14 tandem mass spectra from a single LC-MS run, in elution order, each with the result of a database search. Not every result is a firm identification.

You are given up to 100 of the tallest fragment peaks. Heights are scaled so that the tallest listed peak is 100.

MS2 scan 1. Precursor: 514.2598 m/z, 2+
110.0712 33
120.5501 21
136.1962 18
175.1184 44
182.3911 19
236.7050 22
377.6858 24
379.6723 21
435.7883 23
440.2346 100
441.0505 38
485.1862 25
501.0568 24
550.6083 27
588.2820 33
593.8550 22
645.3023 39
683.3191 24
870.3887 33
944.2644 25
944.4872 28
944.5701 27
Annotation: 175.1184 y1+, 440.2346 y4+, 683.3191 y6+, 588.2820 b3+, 645.3023 b4+, 110.0712 imm H
Top hit: [TMT6plex]-DQDGHAR
Reliability: 55%
Alternatives: anything else, probability 45%

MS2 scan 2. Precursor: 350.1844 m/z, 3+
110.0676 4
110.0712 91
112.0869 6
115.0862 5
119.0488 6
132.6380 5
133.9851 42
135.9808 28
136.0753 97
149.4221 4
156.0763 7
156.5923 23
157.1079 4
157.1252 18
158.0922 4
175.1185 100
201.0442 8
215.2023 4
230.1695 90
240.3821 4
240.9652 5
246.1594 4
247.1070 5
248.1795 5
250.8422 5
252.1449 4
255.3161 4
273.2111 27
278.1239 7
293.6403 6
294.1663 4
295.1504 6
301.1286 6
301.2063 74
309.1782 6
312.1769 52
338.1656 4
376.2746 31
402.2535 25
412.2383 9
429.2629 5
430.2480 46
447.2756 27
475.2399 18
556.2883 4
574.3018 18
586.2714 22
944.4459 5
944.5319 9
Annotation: -
Top hit: no confident match

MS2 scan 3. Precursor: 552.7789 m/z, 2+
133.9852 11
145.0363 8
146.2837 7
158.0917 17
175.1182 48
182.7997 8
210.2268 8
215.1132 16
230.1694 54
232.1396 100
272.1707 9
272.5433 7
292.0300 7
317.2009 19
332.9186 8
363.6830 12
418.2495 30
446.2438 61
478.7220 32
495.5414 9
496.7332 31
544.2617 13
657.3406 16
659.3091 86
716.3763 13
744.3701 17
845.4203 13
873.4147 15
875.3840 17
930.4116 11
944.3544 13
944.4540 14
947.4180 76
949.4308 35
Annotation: 175.1182 y1+, 232.1396 y2+, 659.3091 y6+, 317.2009 b1+, 446.2438 b2+, 657.3406 b4+, 744.3701 b5+, 873.4147 b6+, 158.0917 y1-NH3+, 215.1132 y2-NH3+, 418.2495 a2+, 716.3763 a5+, 845.4203 a6+, 544.2617 parent-NH3++, 230.1694 intact tag
Top hit: [TMT6plex]-SEPNSEGR
Reliability: 90%
Modified residues: a TMT 6/10/11-plex tag on the N-terminus; Precursor mass error: +2.0 ppm; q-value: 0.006; Organism: Chlamydomonas reinhardtii; Residues whose order the peaks leave open: P3-N4

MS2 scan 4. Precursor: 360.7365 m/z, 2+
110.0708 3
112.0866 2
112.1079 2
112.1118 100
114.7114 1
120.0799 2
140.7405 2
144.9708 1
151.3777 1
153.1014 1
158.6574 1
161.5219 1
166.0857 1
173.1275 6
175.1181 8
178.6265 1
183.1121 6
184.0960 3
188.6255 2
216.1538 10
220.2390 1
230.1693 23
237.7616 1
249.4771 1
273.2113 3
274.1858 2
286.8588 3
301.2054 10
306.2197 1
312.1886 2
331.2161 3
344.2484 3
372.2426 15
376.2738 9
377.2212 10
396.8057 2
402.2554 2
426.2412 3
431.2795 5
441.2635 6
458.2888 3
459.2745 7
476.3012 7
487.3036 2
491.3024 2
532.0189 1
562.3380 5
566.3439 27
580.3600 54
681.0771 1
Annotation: -
Top hit: not identified

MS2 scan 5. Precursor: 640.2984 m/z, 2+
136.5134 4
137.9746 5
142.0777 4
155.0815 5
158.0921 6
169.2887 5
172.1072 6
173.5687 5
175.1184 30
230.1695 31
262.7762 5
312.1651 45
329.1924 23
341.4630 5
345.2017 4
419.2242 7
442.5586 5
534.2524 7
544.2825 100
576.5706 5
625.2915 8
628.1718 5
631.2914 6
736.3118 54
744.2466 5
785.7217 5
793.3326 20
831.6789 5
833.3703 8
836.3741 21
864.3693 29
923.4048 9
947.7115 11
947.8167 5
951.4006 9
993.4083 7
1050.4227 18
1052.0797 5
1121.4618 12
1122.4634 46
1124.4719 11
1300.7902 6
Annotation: 175.1184 y1+, 329.1924 y3+, 544.2825 y6+, 833.3703 y9+, 993.4083 y10+, 534.2524 b3+, 736.3118 b5+, 793.3326 b6+, 864.3693 b7+, 951.4006 b8+, 158.0921 y1-NH3+, 312.1651 y3-NH3+, 419.2242 a2+, 836.3741 a7+, 923.4048 a8+, 631.2914 parent-H2O++, 155.0815 internal PG, 230.1695 intact tag
Top hit: [TMT6plex]-GC[Carbamidomethyl]SSDGASPGR
Reliability: 98%
Modified residues: a TMT 6/10/11-plex tag on the N-terminus and carbamidomethylation on C2; Precursor mass error: -0.2 ppm; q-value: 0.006; Organism: Chlamydomonas reinhardtii; Residues whose order the peaks leave open: S4-D5, P9-G10

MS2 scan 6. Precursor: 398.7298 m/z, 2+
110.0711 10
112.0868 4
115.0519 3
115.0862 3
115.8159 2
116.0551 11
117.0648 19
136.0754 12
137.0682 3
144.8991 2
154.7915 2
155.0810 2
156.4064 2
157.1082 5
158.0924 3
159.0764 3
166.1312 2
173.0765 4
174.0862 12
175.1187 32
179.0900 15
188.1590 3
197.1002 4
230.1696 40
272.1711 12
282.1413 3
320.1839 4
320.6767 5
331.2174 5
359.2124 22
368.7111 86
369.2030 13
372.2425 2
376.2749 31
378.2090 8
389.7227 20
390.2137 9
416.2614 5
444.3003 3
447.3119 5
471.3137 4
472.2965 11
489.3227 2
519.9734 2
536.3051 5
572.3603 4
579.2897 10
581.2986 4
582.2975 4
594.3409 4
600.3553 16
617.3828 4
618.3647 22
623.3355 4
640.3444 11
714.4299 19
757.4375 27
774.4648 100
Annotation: -
Top hit: no confident match

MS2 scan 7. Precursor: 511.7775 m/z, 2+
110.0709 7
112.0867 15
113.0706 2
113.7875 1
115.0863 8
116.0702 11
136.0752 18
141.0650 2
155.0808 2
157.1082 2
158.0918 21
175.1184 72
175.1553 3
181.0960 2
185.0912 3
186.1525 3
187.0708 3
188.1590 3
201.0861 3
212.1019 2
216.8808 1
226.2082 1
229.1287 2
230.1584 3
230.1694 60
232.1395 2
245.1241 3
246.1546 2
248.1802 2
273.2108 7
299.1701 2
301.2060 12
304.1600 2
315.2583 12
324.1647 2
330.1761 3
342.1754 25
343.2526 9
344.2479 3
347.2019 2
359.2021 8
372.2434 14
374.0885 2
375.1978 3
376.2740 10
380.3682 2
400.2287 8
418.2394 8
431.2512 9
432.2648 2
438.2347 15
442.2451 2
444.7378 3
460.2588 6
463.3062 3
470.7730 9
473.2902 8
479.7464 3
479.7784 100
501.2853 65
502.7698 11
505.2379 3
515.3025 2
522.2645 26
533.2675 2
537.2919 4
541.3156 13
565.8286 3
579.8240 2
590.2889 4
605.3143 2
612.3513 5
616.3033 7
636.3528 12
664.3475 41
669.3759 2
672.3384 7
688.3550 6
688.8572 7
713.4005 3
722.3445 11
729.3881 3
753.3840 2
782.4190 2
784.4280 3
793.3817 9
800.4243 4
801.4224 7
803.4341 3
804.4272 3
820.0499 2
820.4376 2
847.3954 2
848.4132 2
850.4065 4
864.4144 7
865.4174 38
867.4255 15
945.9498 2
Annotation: 175.1184 y1+, 359.2021 y3+, 522.2645 y4+, 722.3445 y6+, 301.2060 b1+, 372.2434 b2+, 501.2853 b3+, 664.3475 b4+, 157.1082 y1-H2O+, 158.0918 y1-NH3+, 245.1241 y2-NH3+, 342.1754 y3-NH3+, 505.2379 y4-NH3+, 273.2108 a1+, 344.2479 a2+, 473.2902 a3+, 636.3528 a4+, 502.7698 parent-H2O++, 112.0867 imm R-NH3, 136.0752 imm Y, 230.1694 intact tag
Top hit: [TMT6plex]-AAEYPSR
Reliability: 30%
Alternatives: anything else, probability 70%

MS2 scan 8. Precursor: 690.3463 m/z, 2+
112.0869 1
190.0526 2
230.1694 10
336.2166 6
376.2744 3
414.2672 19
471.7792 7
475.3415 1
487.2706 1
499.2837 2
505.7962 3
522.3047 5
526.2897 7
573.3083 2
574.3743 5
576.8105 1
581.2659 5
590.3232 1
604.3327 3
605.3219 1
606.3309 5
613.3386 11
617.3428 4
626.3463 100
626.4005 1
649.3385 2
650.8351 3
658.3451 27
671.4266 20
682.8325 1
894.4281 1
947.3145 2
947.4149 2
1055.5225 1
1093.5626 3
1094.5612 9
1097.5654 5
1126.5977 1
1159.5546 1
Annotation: 376.2744 y1+, 574.3743 y3+, 671.4266 y4+, 336.2166 y4++, 414.2672 y5++, 471.7792 y6++, 522.3047 y7++, 190.0526 b1+, 658.3451 parent-CH4SO++, 112.0869 imm R-NH3, 230.1694 intact tag
Top hit: [Acetyl]-M[Oxidation]M[Oxidation]TDRPPTK[TMT6plex]
Reliability: 95%
Modified residues: acetylation on the N-terminus, oxidation on M1, oxidation on M2 and a TMT 6/10/11-plex tag on K9; Precursor mass error: -0.5 ppm; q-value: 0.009; Organism: Chlamydomonas reinhardtii; Residues whose order the peaks leave open: P7-T8

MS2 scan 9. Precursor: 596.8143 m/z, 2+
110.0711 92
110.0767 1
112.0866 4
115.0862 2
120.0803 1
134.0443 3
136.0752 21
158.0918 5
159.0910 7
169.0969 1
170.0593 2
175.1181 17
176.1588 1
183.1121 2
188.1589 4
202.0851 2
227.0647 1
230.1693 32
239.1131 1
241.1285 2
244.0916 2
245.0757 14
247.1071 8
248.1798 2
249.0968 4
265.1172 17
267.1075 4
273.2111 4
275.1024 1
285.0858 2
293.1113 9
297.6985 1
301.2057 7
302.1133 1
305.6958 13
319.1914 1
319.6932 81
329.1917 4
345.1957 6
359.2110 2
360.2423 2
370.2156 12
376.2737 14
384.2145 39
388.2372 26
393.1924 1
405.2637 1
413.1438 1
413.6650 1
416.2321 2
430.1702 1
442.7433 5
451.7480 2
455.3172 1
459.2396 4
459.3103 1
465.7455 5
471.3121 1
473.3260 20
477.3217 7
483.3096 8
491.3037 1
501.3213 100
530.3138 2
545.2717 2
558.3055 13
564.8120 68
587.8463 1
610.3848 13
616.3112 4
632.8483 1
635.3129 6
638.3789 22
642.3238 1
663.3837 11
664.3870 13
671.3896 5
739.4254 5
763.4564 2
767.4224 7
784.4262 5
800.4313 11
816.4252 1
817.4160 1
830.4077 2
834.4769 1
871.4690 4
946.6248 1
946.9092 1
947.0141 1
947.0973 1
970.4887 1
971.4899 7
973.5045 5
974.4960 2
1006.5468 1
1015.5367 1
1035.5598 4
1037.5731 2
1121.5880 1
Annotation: 175.1181 y1+, 393.1924 y3+, 635.3129 y5+, 345.1957 b1+, 459.2396 b2+, 558.3055 b3+, 671.3896 b4+, 800.4313 b5+, 871.4690 b6+, 158.0918 y1-NH3+, 329.1917 y3-CH4SO+, 784.4262 y7-CH4SO+, 830.4077 y7-H2O+, 530.3138 a3+, 564.8120 parent-CH4SO++, 112.0866 imm R-NH3, 230.1693 intact tag
Top hit: [TMT6plex]-DNVLEAM[Oxidation]R
Reliability: 85%
Alternatives: anything else, probability 15%
Modified residues: a TMT 6/10/11-plex tag on the N-terminus and oxidation on M7; Precursor mass error: +1.7 ppm; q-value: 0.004; Organism: Chlamydomonas reinhardtii; Residues whose order the peaks leave open: none

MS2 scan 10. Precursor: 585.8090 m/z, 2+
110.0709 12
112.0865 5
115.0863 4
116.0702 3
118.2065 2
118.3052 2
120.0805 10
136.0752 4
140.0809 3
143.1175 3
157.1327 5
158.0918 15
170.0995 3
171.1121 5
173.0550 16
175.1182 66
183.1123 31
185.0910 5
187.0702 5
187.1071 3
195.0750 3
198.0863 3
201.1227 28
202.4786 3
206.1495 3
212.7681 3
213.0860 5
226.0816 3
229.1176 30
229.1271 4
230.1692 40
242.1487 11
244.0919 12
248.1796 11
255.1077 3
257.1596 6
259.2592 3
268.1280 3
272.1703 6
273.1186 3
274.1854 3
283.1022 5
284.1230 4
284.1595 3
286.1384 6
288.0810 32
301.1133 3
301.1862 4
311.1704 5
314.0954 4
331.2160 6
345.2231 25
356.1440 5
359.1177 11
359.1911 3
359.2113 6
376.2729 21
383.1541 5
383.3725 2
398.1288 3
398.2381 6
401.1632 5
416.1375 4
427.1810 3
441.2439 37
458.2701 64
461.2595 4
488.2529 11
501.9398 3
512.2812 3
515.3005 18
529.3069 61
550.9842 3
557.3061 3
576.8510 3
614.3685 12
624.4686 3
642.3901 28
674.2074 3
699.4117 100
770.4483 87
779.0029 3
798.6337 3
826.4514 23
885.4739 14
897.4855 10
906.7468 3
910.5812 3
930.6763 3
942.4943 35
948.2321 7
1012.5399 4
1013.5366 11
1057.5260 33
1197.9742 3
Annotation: -
Top hit: unassigned

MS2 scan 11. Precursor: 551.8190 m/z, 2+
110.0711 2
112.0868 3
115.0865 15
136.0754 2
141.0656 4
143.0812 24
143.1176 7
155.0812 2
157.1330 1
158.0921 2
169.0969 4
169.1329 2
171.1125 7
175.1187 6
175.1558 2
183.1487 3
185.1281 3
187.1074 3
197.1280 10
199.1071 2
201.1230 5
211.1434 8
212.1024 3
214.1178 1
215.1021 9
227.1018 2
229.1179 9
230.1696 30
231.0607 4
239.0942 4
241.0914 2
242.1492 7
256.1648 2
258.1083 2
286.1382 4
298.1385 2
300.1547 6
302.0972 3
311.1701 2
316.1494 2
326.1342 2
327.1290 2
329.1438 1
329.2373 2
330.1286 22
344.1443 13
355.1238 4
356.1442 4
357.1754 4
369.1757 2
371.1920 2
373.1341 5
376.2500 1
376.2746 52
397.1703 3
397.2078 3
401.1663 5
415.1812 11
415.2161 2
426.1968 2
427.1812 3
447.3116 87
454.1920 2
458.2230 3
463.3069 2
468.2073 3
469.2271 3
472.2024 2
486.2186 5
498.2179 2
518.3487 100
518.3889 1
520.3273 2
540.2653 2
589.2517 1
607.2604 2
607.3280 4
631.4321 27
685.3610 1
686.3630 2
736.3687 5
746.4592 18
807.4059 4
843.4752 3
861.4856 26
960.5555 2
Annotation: -
Top hit: none found

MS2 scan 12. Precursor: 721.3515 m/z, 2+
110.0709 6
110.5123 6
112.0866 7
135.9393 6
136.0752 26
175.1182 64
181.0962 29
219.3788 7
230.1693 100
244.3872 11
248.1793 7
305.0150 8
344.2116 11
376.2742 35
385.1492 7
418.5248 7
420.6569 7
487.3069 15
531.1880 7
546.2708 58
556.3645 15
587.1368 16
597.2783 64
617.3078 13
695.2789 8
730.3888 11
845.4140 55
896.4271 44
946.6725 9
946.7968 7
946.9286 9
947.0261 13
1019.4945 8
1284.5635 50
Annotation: 175.1182 y1+, 597.2783 y4+, 896.4271 y7+, 344.2116 b1+, 546.2708 b3+, 617.3078 b4+, 730.3888 b5+, 845.4140 b6+, 695.2789 y5-NH3+, 112.0866 imm R-NH3, 136.0752 imm Y, 230.1693 intact tag
Top hit: [TMT6plex]-NSDAIDYC[Carbamidomethyl]VR
Reliability: 90%
Modified residues: a TMT 6/10/11-plex tag on the N-terminus and carbamidomethylation on C8; Precursor mass error: +1.0 ppm; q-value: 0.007; Organism: Chlamydomonas reinhardtii; Residues whose order the peaks leave open: S2-D3, Y7-V9

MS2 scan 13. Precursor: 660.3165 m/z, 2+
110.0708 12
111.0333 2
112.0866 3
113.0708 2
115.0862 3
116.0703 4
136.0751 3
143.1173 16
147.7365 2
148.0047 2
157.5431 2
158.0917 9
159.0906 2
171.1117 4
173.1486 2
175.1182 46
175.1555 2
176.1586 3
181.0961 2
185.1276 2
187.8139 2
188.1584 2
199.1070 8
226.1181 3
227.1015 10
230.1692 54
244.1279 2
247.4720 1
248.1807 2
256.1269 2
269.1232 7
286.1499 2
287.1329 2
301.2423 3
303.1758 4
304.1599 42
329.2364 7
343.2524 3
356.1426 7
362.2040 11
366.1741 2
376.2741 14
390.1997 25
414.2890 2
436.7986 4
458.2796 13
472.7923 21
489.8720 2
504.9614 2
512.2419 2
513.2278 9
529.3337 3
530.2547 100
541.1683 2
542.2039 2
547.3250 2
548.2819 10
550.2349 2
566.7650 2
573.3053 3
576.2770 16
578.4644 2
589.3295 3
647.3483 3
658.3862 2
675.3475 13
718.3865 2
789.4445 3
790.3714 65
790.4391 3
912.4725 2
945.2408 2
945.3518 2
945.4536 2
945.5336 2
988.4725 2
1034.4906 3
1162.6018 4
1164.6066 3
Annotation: 175.1182 y1+, 304.1599 y2+, 530.2547 y4+, 390.1997 b1+, 576.2770 b2+, 675.3475 b3+, 790.3714 b4+, 158.0917 y1-NH3+, 286.1499 y2-H2O+, 287.1329 y2-NH3+, 512.2419 y4-H2O+, 513.2278 y4-NH3+, 362.2040 a1+, 548.2819 a2+, 647.3483 a3+, 199.1070 internal PE-CO, 227.1015 internal PE, 356.1426 internal PEE, 112.0866 imm R-NH3, 159.0906 imm W, 230.1692 intact tag
Top hit: [TMT6plex]-C[Carbamidomethyl]WVDPEER
Reliability: 75%
Alternatives: anything else, probability 25%

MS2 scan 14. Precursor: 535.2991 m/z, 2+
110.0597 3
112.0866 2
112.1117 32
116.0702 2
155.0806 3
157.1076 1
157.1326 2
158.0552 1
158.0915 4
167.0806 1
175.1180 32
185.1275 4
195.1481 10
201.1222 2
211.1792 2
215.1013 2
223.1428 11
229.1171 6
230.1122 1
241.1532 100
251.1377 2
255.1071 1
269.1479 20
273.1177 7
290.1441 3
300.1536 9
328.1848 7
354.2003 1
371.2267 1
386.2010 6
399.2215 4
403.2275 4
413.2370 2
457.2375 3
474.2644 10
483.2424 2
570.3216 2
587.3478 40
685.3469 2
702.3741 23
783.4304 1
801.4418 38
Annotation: -
Top hit: no confident match

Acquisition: The sample was prepared from Chlamydomonas reinhardtii. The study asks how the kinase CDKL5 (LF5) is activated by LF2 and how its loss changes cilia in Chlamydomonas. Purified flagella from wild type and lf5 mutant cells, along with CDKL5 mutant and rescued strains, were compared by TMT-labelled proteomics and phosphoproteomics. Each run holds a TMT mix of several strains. The enzyme used for digestion was trypsin. Fragmentation technique: HCD.